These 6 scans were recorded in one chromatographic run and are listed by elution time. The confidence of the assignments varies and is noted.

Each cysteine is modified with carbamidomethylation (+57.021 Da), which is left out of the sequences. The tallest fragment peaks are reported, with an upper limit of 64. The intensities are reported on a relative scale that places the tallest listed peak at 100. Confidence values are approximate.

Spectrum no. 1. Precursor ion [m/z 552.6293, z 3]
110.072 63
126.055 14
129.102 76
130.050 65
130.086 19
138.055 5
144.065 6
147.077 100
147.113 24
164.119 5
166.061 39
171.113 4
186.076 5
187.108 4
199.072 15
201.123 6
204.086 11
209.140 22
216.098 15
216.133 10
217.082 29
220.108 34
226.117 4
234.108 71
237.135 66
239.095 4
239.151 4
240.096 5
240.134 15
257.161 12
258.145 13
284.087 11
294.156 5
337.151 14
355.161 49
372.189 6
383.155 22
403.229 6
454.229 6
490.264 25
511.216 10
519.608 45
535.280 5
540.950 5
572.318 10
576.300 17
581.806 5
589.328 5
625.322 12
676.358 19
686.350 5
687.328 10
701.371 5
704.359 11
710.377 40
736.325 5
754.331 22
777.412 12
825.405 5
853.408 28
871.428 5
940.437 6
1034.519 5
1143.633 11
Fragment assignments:
- y1, 147.113
- y4, 403.229
- y5, 490.264
- y6, 589.328
- y7, 676.358
- y8, 777.412
- y10, 1034.519
- y11 2+, 581.806
- y12 2+, 625.322
- y14 2+, 710.377
- y15 3+, 519.608
- b2, 237.135
- b3, 294.156
- y1-H2O, 129.102
- y1-NH3, 130.086
- y2-H2O, 257.161
- y2-NH3, 258.145
- y14-H2O 2+, 701.371
- a2, 209.140
- int(SGA), 216.098
- immonium H, 110.072
Best match: VHGLSKEQTSVSGAQK, very high
Bond coverage: 12 of 15
Protein's organism: Homo sapiens
Residues the ladder does not order: E7-Q8, G13-Q15

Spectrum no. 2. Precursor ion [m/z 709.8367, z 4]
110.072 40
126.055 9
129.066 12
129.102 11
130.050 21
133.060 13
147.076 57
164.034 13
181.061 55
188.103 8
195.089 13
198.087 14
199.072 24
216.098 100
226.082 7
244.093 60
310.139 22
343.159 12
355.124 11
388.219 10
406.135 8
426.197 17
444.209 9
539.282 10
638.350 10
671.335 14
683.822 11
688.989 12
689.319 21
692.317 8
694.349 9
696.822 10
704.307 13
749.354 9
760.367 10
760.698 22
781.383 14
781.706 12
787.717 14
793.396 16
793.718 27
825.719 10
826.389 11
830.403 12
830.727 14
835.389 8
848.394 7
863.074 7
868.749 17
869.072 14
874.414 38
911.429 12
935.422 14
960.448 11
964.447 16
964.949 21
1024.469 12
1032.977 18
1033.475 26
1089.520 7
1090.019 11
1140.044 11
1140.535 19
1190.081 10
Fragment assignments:
- y1, 147.076
- y2, 310.139
- y5, 638.350
- y11 2+, 671.335
- y16 2+, 964.949
- y17 2+, 1033.475
- y17 3+, 689.319
- y18 2+, 1090.019
- y19 2+, 1140.535
- y19 3+, 760.698
- y20 2+, 1190.081
- y20 3+, 793.718
- y22 3+, 874.414
- b2, 216.098
- b12 2+, 683.822
- y1-H2O, 129.066
- y1-NH3, 130.050
- y14-H2O 2+, 848.394
- y17-H2O 2+, 1024.469
- b2-H2O, 198.087
- b2-NH3, 199.072
- a2, 188.103
- int(HG), 195.089
- int(QD), 244.093
- immonium H, 110.072
Best match: SQNQVTIHSQDQEHGHKEN[+0.9840]KISYQ, moderate; else SQNQ[+0.9840]VTIHSQDQEHGHKENKISYQ, very low; else SQN[+0.9840]QVTIHSQDQEHGHKENKISYQ, very low
Protein's organism: Homo sapiens

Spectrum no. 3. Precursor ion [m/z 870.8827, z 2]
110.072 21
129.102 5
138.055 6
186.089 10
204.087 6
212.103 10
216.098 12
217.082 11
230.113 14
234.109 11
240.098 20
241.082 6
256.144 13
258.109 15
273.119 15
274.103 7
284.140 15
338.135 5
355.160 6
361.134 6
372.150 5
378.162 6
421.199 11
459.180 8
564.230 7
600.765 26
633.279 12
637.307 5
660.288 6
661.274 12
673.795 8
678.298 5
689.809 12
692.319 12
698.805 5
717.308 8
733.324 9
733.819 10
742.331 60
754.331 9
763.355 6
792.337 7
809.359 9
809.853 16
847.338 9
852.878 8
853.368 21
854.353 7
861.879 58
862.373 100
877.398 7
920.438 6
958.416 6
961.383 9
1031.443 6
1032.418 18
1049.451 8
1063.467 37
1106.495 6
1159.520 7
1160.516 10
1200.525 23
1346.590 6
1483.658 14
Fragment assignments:
- y2, 234.109
- y4, 378.162
- y6, 564.230
- y7, 692.319
- y8, 763.355
- y9, 877.398
- y11, 1063.467
- y12, 1200.525
- y12 2+, 600.765
- y14, 1483.658
- y14 2+, 742.331
- b2, 258.109
- b3, 355.160
- b5, 678.298
- b9, 1049.451
- b14 2+, 754.331
- y2-H2O, 216.098
- y2-NH3, 217.082
- y3-H2O, 273.119
- y3-NH3, 274.103
- y4-NH3, 361.134
- y14-H2O 2+, 733.324
- y14-NH3 2+, 733.819
- b2-H2O, 240.098
- b2-NH3, 241.082
- b3-NH3, 338.135
- b5-H2O, 660.288
- b5-NH3, 661.274
- b6-H2O, 717.308
- b7-NH3, 847.338
- b8-NH3, 961.383
- b9-H2O, 1031.443
- b9-NH3, 1032.418
- b10-H2O, 1159.520
- b10-NH3, 1160.516
- b12-NH3, 1346.590
- b12-NH3 2+, 673.795
- b15-H2O 2+, 809.359
- b15-NH3 2+, 809.853
- a2, 230.113
- parent-H2O 2+, 861.879
- parent-NH3 2+, 862.373
- int(NA), 186.089
- int(PW-CO), 256.144
- int(PW), 284.140
- int(GENA), 372.150
- int(PWH), 421.199
- immonium H, 110.072
Best match: QEPWHGENAKGESGQS, very high
Bond coverage: 10 of 15
Protein's organism: Homo sapiens
Residues the ladder does not order: Q1-E2, G6-E7, G11-E12, S13-G14, Q15-S16

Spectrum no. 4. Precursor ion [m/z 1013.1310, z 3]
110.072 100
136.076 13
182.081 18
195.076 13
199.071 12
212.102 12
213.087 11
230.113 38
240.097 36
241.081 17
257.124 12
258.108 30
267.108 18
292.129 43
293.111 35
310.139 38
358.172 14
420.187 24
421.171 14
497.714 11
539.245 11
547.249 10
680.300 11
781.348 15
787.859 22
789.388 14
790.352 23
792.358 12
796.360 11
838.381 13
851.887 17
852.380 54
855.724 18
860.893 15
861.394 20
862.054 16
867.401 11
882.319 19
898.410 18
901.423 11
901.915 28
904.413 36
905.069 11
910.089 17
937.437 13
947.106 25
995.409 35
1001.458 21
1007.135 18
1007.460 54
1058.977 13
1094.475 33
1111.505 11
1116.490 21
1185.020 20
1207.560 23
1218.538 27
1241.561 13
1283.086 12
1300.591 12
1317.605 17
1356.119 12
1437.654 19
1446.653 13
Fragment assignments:
- y1, 182.081
- y2, 310.139
- y4, 539.245
- y6, 789.388
- y7, 904.413
- y10, 1218.538
- y11, 1317.605
- y12, 1446.653
- y13 2+, 792.358
- b2, 258.108
- b10, 1111.505
- b15 2+, 860.893
- b23 2+, 1300.591
- y2-H2O, 292.129
- y2-NH3, 293.111
- y3-H2O, 420.187
- y3-NH3, 421.171
- b2-H2O, 240.097
- b2-NH3, 241.081
- b8-NH3, 882.319
- b9-NH3, 995.409
- b9-H2O 2+, 497.714
- b10-NH3, 1094.475
- b10-H2O 2+, 547.249
- b11-NH3, 1207.560
- b13-NH3, 1437.654
- b14-NH3 2+, 787.859
- b15-H2O 2+, 851.887
- b15-NH3 2+, 852.380
- b16-H2O 2+, 901.423
- b16-NH3 2+, 901.915
- b17-NH3 2+, 937.437
- b18-NH3 2+, 1001.458
- b19-NH3 2+, 1058.977
- b20-NH3 2+, 1116.490
- b21-NH3 2+, 1185.020
- b22-NH3 2+, 1241.561
- b24-NH3 2+, 1356.119
- a2, 230.113
- parent-H2O 3+, 1007.135
- parent-NH3 3+, 1007.460
- int(QQ), 257.124
- int(EH), 267.108
- int(TQQ), 358.172
- immonium H, 110.072
- immonium Y, 136.076
- b15 2+ M+1, 861.394
Best match: QESSESHNIVITEHEVAQDDHLTQQY, high
Bond coverage: 12 of 25
Protein's organism: Homo sapiens
Residues the ladder does not order: Q1-E2, S3-V10, I11-E13, A17-D19, H21-L22

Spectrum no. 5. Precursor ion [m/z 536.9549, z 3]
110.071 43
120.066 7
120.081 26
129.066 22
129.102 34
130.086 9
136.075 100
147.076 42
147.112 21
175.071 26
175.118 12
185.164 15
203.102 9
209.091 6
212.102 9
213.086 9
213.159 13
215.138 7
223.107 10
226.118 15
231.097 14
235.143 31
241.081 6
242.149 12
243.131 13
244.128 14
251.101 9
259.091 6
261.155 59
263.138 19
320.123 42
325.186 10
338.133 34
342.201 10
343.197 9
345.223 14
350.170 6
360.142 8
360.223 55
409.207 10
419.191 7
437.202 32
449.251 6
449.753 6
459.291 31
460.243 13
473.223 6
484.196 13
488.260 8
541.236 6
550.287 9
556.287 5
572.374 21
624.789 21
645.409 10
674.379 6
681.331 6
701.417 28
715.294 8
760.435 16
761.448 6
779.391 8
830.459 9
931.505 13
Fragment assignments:
- y1, 147.112
- y2, 261.155
- y3, 360.223
- y4, 459.291
- y5, 572.374
- y6, 701.417
- y7, 830.459
- y8, 931.505
- b2, 175.071
- b3, 338.133
- b4, 437.202
- b5, 550.287
- b7, 779.391
- y1-H2O, 129.102
- y1-NH3, 130.086
- y2-NH3, 244.128
- y3-NH3, 343.197
- b3-H2O, 320.123
- b4-H2O, 419.191
- a2, 147.076
- a4, 409.207
- int(VL-CO), 185.164
- int(TE-CO), 203.102
- int(TE-H2O), 213.086
- int(VL), 213.159
- int(SY-CO), 223.107
- int(TE), 231.097
- int(YV-CO), 235.143
- int(EE-H2O), 241.081
- int(LQ), 242.149
- int(SY), 251.101
- int(EE), 259.091
- int(YV), 263.138
- int(ELV), 342.201
- int(SYV), 350.170
- int(TEE), 360.142
- int(TEEL), 473.223
- immonium Y, 136.075
Best match: SSYVLQTEELVVNK, very high
Bond coverage: 12 of 13
Protein's organism: Homo sapiens
Residues the ladder does not order: none

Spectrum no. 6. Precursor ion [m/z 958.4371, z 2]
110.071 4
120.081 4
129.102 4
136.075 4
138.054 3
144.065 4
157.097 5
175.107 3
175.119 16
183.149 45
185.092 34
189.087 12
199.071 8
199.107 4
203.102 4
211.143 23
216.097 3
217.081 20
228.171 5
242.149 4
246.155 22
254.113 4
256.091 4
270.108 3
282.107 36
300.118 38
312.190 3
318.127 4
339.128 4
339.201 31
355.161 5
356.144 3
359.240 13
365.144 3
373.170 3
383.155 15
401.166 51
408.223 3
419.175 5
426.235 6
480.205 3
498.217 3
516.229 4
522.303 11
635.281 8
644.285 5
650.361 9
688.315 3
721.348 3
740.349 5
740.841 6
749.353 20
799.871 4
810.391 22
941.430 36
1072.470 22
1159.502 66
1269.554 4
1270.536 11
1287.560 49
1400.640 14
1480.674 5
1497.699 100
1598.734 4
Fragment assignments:
- y1, 175.119
- y2, 246.155
- y3, 359.240
- y4, 522.303
- y5, 650.361
- y6, 810.391
- y7, 941.430
- y8, 1072.470
- y9, 1159.502
- y10, 1287.560
- y10 2+, 644.285
- y11, 1400.640
- y12, 1497.699
- y12 2+, 749.353
- y13, 1598.734
- y13 2+, 799.871
- b2, 217.081
- b3, 318.127
- b4, 419.175
- b5, 516.229
- y10-H2O, 1269.554
- y10-NH3, 1270.536
- y10-H2O 2+, 635.281
- y12-NH3, 1480.674
- y12-NH3 2+, 740.841
- b2-H2O, 199.071
- b3-H2O, 300.118
- b4-H2O, 401.166
- b5-H2O, 498.217
- b7-NH3, 740.349
- a2, 189.087
- int(TT-CO), 175.107
- int(PI-CO), 183.149
- int(TT-H2O), 185.092
- int(TP), 199.107
- int(TT), 203.102
- int(PI), 211.143
- int(QS), 216.097
- int(IQ), 242.149
- int(TPI), 312.190
- int(PIQ), 339.201
- int(PIQS), 426.235
- int(PIQSMM), 688.315
- immonium Y, 136.075
Best match: DTTTPIQSMMCQYLAR, very high
Bond coverage: 14 of 15
Protein's organism: Homo sapiens
Residues the ladder does not order: D1-T2

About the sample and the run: The sample comes from Homo sapiens. Conditions of this sample: material: seminal plasma. Fragmented using HCD.